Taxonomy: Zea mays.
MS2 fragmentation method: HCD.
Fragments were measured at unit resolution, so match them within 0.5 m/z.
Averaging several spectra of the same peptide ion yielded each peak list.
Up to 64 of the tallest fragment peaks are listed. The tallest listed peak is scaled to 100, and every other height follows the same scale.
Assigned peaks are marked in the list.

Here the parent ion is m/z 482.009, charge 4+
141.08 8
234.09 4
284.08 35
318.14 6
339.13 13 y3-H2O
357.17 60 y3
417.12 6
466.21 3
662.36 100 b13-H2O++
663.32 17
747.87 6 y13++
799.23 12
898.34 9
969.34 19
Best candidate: TADGSWSHEVAISVKPLK
Assignment confidence: low